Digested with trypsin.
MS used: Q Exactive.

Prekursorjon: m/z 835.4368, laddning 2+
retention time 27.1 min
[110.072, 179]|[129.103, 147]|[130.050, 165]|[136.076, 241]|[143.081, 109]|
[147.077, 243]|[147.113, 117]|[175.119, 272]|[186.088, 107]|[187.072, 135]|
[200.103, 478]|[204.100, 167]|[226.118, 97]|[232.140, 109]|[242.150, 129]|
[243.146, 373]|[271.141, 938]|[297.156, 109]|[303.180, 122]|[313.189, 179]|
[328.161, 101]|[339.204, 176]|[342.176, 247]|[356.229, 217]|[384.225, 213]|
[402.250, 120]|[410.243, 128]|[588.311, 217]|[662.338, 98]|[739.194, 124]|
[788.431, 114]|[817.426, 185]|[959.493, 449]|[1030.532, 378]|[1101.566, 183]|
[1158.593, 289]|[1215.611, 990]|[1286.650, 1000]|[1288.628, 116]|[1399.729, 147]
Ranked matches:
* AAGAIAGGAAGNSIGEVAGR 99%
Modified residues: none; Formula: C68H116N24O25; Calculated mass: 1668.8543 Da; Share of listed intensity explained: 73%; Precursor neutral mass: 1668.859 Da; Peptide ends: one end was not made by the enzyme
What each peak is:
- y1, 175.12
- y2, 232.14
- y3, 303.18
- y4, 402.25
- y6, 588.31
- y8, 788.43
- y10, 959.49
- y11, 1030.53
- y12, 1101.57
- y13, 1158.59
- y14, 1215.61
- y15, 1286.65
- y16, 1399.73
- b2, 143.08
- b3, 200.10
- b4, 271.14
- b5, 384.23
- a4, 243.15
- a5, 356.23
- internal AGG, 186.09
- internal GE, 187.07
- internal GAI, 242.15
- internal AGAI, 313.19